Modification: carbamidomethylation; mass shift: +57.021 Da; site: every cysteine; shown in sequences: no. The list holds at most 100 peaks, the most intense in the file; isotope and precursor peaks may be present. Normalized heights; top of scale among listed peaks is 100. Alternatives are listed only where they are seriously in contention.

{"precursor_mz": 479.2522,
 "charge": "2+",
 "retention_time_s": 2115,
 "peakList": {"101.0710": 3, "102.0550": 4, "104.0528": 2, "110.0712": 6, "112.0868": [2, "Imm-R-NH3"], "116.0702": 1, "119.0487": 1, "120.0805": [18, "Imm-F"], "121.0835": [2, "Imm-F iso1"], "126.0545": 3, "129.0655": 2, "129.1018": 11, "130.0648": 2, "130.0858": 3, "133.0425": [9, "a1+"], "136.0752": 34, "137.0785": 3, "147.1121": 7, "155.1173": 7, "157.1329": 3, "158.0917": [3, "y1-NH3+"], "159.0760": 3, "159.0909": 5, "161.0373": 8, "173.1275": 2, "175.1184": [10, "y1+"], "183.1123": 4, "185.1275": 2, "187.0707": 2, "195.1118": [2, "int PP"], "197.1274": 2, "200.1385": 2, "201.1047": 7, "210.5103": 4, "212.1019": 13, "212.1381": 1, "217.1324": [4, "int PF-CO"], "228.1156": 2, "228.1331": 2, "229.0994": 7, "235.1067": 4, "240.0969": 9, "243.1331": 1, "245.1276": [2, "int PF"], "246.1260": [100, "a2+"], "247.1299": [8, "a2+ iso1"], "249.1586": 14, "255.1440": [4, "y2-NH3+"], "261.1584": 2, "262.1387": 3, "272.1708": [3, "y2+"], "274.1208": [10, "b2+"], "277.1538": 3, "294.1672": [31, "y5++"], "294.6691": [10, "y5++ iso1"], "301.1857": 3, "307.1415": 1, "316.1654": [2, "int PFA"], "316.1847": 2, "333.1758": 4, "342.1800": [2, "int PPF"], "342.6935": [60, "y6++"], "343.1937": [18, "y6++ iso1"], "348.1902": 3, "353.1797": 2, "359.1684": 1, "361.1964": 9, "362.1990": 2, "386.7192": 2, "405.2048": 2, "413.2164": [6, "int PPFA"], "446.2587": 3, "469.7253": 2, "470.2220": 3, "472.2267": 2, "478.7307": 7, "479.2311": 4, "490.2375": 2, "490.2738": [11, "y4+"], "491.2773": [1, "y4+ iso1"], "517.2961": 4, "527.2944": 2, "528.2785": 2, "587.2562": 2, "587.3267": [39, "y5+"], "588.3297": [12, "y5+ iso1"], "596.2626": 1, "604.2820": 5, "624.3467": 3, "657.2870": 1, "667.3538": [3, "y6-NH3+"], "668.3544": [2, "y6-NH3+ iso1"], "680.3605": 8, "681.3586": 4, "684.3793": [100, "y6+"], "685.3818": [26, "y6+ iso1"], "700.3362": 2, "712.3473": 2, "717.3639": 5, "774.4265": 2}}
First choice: CIPPFAPR
How sure: good
Could also be: none
Backbone bonds with an ion: 5 of 7; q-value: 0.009; Protein match: Neurogenic locus notch homolog protein 1-like isoform X1 (LOC116305499, A0A6P8IW82); Neutral mass: 956.490 Da; Residues whose order the peaks leave open: C1-I2, F5-A6

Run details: Sample from Actinia fragacea. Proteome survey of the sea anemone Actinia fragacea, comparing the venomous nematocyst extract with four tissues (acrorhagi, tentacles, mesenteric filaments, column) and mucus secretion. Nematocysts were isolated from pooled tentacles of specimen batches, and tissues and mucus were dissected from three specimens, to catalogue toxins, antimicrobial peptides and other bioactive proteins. Conditions of this sample: extract: SDT buffer protein extract, trypsin digest. The digesting enzyme was trypsin. MS instrument: Q Exactive HF | fragmentation: HCD.